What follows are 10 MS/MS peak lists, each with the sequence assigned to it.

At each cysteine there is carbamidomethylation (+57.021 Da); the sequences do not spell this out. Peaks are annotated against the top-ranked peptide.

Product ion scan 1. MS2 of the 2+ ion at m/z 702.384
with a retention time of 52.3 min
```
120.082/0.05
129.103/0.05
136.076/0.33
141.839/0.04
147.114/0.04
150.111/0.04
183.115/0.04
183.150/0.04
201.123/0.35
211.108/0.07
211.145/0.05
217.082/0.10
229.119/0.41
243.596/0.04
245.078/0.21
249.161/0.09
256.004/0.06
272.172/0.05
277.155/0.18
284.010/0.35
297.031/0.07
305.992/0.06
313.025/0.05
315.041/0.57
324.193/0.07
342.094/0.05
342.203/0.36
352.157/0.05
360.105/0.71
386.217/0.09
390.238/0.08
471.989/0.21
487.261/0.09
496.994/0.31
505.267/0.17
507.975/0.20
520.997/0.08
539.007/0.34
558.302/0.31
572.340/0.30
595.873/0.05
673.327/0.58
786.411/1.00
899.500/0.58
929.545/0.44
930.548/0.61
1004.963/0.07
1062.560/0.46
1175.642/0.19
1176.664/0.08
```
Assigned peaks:
- 272.172: y2 +PR
- 386.217: y3 +N
- 487.261: y4 +T
- 558.302: y5 +A
- 673.327: y6 +D
- 786.411: y7 +L
- 899.500: y8 +I
- 1062.560: y9 +Y
- 1175.642: y10 +L
- 229.119: b2 +EV
- 342.203: b3 +L
- 505.267: b4 +Y
- 211.108: b2-H2O
- 324.193: b3-H2O
- 201.123: a2
- 249.161: int. LY-CO
- 277.155: int. LY
- 390.238: int. LYI
- 136.076: Y immonium
Rank 1: EVLYILDATNPR
Estimated probability: 0.99
PTMs: none
Elemental formula: C63H102N16O20
Share of listed intensity explained: 50%
Protein match: PR domain zinc finger protein 5 (PRDM5, Q9NQX1)
Measured neutral mass: 1402.753 Da
Order taken from the database: E1-V2, P11-R12

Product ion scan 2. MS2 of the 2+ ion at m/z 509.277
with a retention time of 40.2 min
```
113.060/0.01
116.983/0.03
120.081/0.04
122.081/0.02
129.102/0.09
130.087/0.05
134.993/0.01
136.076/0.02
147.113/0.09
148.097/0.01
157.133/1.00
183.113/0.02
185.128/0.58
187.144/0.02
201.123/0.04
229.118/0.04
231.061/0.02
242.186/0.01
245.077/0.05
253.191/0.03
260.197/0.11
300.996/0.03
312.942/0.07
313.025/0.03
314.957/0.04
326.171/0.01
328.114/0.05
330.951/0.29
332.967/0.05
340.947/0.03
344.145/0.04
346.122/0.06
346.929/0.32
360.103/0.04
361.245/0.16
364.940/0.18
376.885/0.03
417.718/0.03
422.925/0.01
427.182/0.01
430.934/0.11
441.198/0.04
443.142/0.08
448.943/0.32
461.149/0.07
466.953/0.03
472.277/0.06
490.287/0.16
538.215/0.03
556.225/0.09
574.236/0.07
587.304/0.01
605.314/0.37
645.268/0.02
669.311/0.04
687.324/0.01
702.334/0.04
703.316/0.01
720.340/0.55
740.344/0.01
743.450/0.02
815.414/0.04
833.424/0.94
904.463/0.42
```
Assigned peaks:
- 147.113: y1 +K
- 260.197: y2 +L
- 361.245: y3 +T
- 490.287: y4 +E
- 605.314: y5 +D
- 720.340: y6 +D
- 833.424: y7 +L
- 904.463: y8 +A
- 185.128: b2 +LA
- 129.102: y1-H2O
- 130.087: y1-NH3
- 242.186: y2-H2O
- 472.277: y4-H2O
- 587.304: y5-H2O
- 702.334: y6-H2O
- 703.316: y6-NH3
- 815.414: y7-H2O
- 740.344: b7-H2O
- 157.133: a2
- 201.123: int. LD-CO
- 229.118: int. LD
- 231.061: int. DD
- 245.077: int. DE
- 328.114: int. DET-H2O
- 344.145: int. LDD
- 346.122: int. DET
- 360.103: int. DDE
- 461.149: int. DDET
Rank 1: LALDDETLK
Estimated probability: 0.99
PTMs: none
Elemental formula: C44H76N10O17
Share of listed intensity explained: 70%
Protein match: Coiled-coil domain-containing protein 106 (CCDC106, Q9BWC9)
Measured neutral mass: 1016.539 Da
Order taken from the database: none

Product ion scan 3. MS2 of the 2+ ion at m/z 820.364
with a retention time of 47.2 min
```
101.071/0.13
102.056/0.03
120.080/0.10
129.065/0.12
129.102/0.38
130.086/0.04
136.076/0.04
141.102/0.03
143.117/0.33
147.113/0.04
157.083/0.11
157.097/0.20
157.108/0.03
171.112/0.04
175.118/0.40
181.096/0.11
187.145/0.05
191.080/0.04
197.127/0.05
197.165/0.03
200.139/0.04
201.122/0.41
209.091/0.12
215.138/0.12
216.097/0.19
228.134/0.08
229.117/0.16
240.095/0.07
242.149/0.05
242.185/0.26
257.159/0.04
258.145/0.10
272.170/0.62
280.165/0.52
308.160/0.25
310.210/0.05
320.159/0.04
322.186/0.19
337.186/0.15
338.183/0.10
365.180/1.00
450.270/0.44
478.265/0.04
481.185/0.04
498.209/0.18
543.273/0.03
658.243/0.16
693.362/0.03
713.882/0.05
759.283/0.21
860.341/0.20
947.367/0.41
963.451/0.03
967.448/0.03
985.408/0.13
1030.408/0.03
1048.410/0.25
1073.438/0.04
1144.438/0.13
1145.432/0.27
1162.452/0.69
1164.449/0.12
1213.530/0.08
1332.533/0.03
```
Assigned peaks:
- 175.118: y1 +R
- 338.183: y2 +Y
- 498.209: y3 +C
- 658.243: y4 +C
- 759.283: y5 +T
- 860.341: y6 +T
- 947.367: y7 +S
- 1048.410: y8 +T
- 1162.452: y9 +N
- 209.091: b2 +(-17.03)-QP
- 308.160: b3 +V
- 365.180: b4 +G
- 478.265: b5 +I
- 693.362: b7 +NT
- 157.108: y1-H2O
- 481.185: y3-NH3
- 1030.408: y8-H2O
- 1144.438: y9-H2O
- 1145.432: y9-NH3
- 191.080: b2-H2O
- 181.096: a2
- 280.165: a3
- 337.186: a4
- 450.270: a5
- 129.102: int. VG-CO
- 143.117: int. GI-CO
- 157.097: int. VG
- 171.112: int. GI
- 197.127: int. PV
- 200.139: int. IN-CO
- 216.097: int. NT
- 228.134: int. IN
- 101.071: Q immonium
- 136.076: Y immonium
Rank 1: (-17.03)-QPVGINTSTTCCYR
Estimated probability: 0.99
PTMs: cyclisation to pyroglutamate on the N-terminus
Elemental formula: C67H106N20O24S2
Share of listed intensity explained: 70%
Protein match: C-C motif chemokine 7 (CCL7, P80098)
Measured neutral mass: 1638.713 Da
Order taken from the database: Q1-P2

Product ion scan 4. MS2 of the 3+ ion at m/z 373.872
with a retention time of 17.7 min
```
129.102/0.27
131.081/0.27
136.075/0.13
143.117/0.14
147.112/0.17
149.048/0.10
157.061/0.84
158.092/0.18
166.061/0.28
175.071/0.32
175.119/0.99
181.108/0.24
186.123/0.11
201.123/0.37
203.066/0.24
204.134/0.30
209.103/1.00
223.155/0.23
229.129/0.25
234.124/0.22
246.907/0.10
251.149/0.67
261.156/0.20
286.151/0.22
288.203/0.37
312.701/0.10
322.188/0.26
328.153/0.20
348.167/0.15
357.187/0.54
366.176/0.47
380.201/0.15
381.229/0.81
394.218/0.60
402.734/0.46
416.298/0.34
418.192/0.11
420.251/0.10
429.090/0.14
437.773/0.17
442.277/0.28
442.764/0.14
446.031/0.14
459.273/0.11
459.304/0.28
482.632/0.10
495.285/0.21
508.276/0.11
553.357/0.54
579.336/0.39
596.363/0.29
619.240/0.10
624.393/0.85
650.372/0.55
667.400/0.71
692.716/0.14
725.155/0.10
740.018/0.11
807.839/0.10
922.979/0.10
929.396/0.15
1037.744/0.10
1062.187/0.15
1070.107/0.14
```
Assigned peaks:
- 175.119: y1 +R
- 288.203: y2 +L
- 416.298: y3 +K
- 553.357: y4 +H
- 624.393: y5 +A
- 312.701: y5^2+
- 381.229: y6^2+ +H
- 437.773: y7^2+ +L
- 495.285: y8^2+ +D
- 158.092: y1-NH3
- 322.188: int. LHA
- 366.176: int. DLH
Rank 1: (+43.01)-SDLHAHKLR
Estimated probability: 0.99
PTMs: carbamylation on the N-terminus
Elemental formula: C47H78N18O14
Share of listed intensity explained: 28%
Protein match: Hemoglobin subunit alpha (HBA1, P69905)
Measured neutral mass: 1118.594 Da
Order taken from the database: none

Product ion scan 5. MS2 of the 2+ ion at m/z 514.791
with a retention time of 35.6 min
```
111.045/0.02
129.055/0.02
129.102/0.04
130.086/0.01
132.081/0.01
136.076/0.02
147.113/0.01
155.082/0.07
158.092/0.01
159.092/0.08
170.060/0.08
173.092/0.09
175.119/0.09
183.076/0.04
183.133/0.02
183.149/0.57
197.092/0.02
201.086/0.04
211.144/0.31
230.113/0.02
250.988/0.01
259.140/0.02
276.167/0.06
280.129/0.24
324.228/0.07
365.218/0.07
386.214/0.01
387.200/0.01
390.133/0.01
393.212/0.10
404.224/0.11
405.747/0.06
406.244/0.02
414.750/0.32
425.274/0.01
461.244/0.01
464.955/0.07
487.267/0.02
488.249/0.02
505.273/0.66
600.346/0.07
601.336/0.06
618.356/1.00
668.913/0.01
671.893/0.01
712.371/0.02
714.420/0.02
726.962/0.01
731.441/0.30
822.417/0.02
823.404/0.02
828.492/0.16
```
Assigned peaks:
- 175.119: y1 +R
- 276.167: y2 +T
- 404.224: y3 +Q
- 505.273: y4 +T
- 618.356: y5 +L
- 731.441: y6 +L
- 828.492: y7 +P
- 414.750: y7^2+
- 201.086: b2 +EA
- 158.092: y1-NH3
- 259.140: y2-NH3
- 386.214: y3-H2O
- 387.200: y3-NH3
- 487.267: y4-H2O
- 488.249: y4-NH3
- 600.346: y5-H2O
- 601.336: y5-NH3
- 714.420: y6-NH3
- 405.747: y7-H2O^2+
- 183.076: b2-H2O
- 280.129: b3-H2O
- 393.212: b4-H2O
- 173.092: a2
- 183.149: int. PL-CO
- 211.144: int. PL
- 230.113: int. TQ
- 324.228: int. PLL
- 425.274: int. PLLT
Rank 1: EAPLLTQTR
Estimated probability: 0.99
PTMs: none
Elemental formula: C44H77N13O15
Share of listed intensity explained: 87%
Protein match: Sodium channel modifier 1 (SCNM1, Q9BWG6)
Measured neutral mass: 1027.567 Da
Order taken from the database: E1-A2

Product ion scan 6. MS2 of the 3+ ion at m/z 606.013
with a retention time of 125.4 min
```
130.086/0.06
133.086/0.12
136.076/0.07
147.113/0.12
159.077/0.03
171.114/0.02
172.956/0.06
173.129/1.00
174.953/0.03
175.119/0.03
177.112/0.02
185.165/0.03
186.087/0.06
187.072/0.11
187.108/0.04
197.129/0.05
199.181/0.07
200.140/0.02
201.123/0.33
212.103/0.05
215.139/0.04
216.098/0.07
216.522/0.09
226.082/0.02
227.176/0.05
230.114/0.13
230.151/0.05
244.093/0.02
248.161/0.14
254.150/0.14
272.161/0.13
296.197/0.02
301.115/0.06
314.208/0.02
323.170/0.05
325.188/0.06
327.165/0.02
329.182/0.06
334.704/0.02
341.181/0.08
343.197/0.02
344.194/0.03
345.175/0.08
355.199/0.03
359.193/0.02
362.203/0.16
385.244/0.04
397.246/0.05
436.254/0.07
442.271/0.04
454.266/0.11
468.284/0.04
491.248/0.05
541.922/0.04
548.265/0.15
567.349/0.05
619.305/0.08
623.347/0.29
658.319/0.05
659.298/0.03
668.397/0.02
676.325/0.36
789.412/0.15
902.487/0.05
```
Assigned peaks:
- 147.113: y1 +K
- 248.161: y2 +T
- 362.203: y3 +N
- 491.248: y4 +E
- 548.265: y5 +G
- 619.305: y6 +A
- 676.325: y7 +G
- 789.412: y8 +L
- 902.487: y9 +L
- 201.123: b2 +SI
- 272.161: b3 +A
- 359.193: b4 +S
- 130.086: y1-NH3
- 230.151: y2-H2O
- 344.194: y3-H2O
- 345.175: y3-NH3
- 658.319: y7-H2O
- 659.298: y7-NH3
- 254.150: b3-H2O
- 341.181: b4-H2O
- 454.266: b5-H2O
- 567.349: b6-H2O
- 668.397: b7-H2O
- 173.129: a2
- 159.077: int. AS
- 171.114: int. LG
- 186.087: int. GAG
- 187.072: int. GE
- 197.129: int. LT-H2O
- 199.181: int. LL-CO
- 212.103: int. TQ-H2O
- 215.139: int. LT
- 216.098: int. NT
- 226.082: int. EN-H2O
- 227.176: int. LL
- 230.114: int. TQ
- 244.093: int. EN
- 296.197: int. SLL-H2O
- 301.115: int. GEN
- 314.208: int. SLL
- 325.188: int. LTQ-H2O
- 329.182: int. TQV
- 343.197: int. LTQ
- 385.244: int. IASL
Rank 1: SIASLLTQVLLGAGENTK as its M+1 isotope
Estimated probability: 0.90
PTMs: none
Elemental formula: C79H139N21O27
Share of listed intensity explained: 79%
Protein match: Plasma protease C1 inhibitor (SERPING1, P05155)
Measured neutral mass: 1815.017 Da (M+1 peak)
Order taken from the database: S1-I2, L5-V9

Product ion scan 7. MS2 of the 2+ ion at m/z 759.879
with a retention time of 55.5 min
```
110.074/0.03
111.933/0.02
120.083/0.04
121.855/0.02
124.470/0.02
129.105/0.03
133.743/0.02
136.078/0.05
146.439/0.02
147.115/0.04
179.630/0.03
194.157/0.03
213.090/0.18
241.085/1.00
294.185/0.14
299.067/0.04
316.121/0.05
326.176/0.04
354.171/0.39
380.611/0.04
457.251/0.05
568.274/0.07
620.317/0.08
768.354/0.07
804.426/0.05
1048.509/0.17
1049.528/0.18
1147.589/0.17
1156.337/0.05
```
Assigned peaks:
- 147.115: y1 +K
- 294.185: y2 +F
- 457.251: y3 +Y
- 620.317: y4 +Y
- 1048.509: y8
- 1147.589: y9 +V
- 129.105: y1-H2O
- 241.085: b2-H2O
- 354.171: b3-H2O
- 568.274: b5-H2O
- 768.354: b7-H2O
- 316.121: int. DEA
- 120.083: F immonium
- 136.078: Y immonium
Rank 1: (+42.01)-TDIVDEAIYYFK
Estimated probability: 0.99
PTMs: acetylation on the N-terminus
Elemental formula: C72H103N13O23
Share of listed intensity explained: 75%
Protein match: Actin-related protein 2/3 complex subunit 3 (ARPC3, O15145)
Measured neutral mass: 1517.743 Da
Order taken from the database: T1-I3, D5-I8

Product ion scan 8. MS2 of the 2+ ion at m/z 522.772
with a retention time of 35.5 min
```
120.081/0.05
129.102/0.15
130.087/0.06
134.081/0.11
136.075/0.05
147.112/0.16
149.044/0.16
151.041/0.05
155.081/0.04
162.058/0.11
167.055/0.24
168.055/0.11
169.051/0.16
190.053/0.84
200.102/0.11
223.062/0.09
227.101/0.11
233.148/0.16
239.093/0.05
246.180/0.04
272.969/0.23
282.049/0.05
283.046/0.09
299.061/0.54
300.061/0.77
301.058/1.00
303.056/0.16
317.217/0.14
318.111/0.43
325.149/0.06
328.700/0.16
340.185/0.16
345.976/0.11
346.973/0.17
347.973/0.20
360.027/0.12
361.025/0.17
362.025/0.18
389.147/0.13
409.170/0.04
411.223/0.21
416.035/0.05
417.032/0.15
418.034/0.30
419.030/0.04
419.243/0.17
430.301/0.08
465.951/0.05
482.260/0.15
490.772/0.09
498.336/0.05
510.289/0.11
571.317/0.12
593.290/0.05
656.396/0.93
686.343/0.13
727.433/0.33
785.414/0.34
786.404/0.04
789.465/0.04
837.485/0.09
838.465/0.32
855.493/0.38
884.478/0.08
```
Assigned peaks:
- 147.112: y1 +K
- 246.180: y2 +V
- 317.217: y3 +A
- 430.301: y4 +L
- 656.396: y6 +PE
- 328.700: y6^2+
- 727.433: y7 +A
- 855.493: y8 +Q
- 190.053: b1 +(+42.01)-M(+15.99)
- 318.111: b2 +Q
- 389.147: b3 +A
- 129.102: y1-H2O
- 130.087: y1-NH3
- 837.485: y8-H2O
- 838.465: y8-NH3
- 419.243: y8-H2O^2+
- 325.149: b3-CH4SO
- 162.058: a1
- 490.772: p-CH4SO^2+
- 340.185: int. PEL
- 411.223: int. APEL
- 510.289: int. PELAV
Rank 1: (+42.01)-M(+15.99)QAPELAVK
Estimated probability: 0.99
PTMs: acetylation on the N-terminus and oxidation on M1
Elemental formula: C45H77N11O15S
Share of listed intensity explained: 43%
Protein match: 2-amino-3-carboxymuconate-6-semialdehyde decarboxylase (ACMSD, Q8TDX5)
Measured neutral mass: 1043.529 Da
Order taken from the database: P4-E5

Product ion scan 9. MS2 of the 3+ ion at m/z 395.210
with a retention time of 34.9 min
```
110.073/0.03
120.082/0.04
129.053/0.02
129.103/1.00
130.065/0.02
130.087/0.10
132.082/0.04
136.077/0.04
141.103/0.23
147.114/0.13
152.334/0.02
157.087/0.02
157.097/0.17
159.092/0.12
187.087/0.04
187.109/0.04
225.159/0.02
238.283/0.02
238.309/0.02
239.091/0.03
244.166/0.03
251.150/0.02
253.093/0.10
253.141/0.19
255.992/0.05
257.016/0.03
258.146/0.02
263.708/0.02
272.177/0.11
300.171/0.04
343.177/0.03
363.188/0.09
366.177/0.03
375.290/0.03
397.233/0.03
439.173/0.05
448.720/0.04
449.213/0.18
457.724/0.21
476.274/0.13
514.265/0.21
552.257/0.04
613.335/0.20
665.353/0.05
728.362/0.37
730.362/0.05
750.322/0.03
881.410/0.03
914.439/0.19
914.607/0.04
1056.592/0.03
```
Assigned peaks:
- 147.114: y1 +K
- 363.188: y3 +SE
- 476.274: y4 +L
- 613.335: y5 +H
- 728.362: y6 +D
- 914.439: y7 +W
- 457.724: y7^2+
- 514.265: y8^2+ +L
- 343.177: y8^3+
- 157.097: b2 +GV
- 130.087: y1-NH3
- 258.146: y2-H2O
- 448.720: y7-H2O^2+
- 449.213: y7-NH3^2+
- 129.103: a2
- 251.150: int. HL
- 253.093: int. DH
- 272.177: int. LW-CO
- 300.171: int. LW
- 366.177: int. DHL
- 439.173: int. WDH
- 552.257: int. LWDH
- 110.073: H immonium
- 159.092: W immonium
Rank 1: GVLWDHLSEK
Estimated probability: 0.99
PTMs: none
Elemental formula: C54H82N14O16
Share of listed intensity explained: 75%
Protein match: Serine/threonine-protein kinase 32C (STK32C, Q86UX6)
Measured neutral mass: 1182.608 Da
Order taken from the database: G1-V2, S8-E9

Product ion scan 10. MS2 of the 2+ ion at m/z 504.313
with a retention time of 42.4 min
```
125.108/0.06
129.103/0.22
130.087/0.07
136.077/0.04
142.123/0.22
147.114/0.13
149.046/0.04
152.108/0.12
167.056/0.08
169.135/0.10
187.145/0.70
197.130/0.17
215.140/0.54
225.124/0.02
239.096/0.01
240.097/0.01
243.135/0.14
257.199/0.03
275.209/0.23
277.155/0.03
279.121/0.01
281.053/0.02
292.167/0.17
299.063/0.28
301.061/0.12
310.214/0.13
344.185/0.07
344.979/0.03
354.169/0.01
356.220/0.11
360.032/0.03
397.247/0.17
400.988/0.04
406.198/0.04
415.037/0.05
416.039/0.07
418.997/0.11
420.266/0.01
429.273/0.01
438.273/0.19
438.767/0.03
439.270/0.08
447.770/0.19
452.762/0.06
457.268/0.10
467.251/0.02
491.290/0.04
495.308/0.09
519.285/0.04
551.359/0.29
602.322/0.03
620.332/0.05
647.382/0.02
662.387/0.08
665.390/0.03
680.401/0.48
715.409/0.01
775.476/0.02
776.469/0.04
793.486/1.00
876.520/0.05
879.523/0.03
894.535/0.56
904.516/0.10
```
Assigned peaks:
- 147.114: y1 +K
- 275.209: y2 +K
- 438.273: y3 +Y
- 551.359: y4 +L
- 680.401: y5 +E
- 793.486: y6 +L
- 397.247: y6^2+
- 894.535: y7 +T
- 447.770: y7^2+
- 215.140: b2 +LT
- 457.268: b4 +LE
- 129.103: y1-H2O
- 130.087: y1-NH3
- 257.199: y2-H2O
- 420.266: y3-H2O
- 662.387: y5-H2O
- 775.476: y6-H2O
- 876.520: y7-H2O
- 438.767: y7-H2O^2+
- 197.130: b2-H2O
- 310.214: b3-H2O
- 715.409: b6-H2O
- 187.145: a2
- 429.273: a4
- 495.308: p-H2O^2+
- 225.124: int. LE-H2O
- 243.135: int. LE
- 277.155: int. LY
- 292.167: int. YK
- 344.185: int. TLE
- 356.220: int. LEL
- 406.198: int. ELY
- 519.285: int. LELY
- 136.077: Y immonium
Rank 1: LTLELYKK
Estimated probability: 0.99
PTMs: none
Elemental formula: C48H82N10O13
Share of listed intensity explained: 76%
Protein match: Creatine kinase M-type (CKM, P06732)
Measured neutral mass: 1006.611 Da
Order taken from the database: none

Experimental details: Taxonomy: Homo sapiens. Peptides were fragmented with HCD.